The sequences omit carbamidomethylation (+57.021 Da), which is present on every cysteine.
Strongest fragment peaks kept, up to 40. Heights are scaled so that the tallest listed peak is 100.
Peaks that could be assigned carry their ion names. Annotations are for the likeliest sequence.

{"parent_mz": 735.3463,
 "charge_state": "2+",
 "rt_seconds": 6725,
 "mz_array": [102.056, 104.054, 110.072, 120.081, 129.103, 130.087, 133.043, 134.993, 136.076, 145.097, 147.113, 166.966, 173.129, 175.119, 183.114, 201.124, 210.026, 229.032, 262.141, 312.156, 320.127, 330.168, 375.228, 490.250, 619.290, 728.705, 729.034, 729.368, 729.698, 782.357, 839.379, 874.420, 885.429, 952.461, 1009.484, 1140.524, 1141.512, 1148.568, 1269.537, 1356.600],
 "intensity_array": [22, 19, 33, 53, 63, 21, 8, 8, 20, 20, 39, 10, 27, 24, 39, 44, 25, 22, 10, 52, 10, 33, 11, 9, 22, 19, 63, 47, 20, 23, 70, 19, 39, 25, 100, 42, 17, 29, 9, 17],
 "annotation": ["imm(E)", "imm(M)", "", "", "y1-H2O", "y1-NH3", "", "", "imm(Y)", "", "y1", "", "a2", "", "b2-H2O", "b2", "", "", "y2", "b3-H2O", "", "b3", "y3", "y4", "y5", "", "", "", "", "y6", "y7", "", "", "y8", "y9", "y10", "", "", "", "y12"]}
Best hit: LSEMGLGYEDIDK, probability 0.99
Chemical formula: C63H100N14O24S | Mass error: +1.7 ppm | Cleavages seen: 12 of 12 | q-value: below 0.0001 | From protein: Succinyl-CoA:glutarate CoA-transferase (Sugct, Q7TNE1) | Order taken from the database: none

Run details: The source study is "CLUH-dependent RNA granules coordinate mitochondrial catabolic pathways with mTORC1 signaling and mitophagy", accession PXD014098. The sample comes from Mus musculus. The digest was prepared with trypsin. Instrument and fragmentation method: Q Exactive, HCD.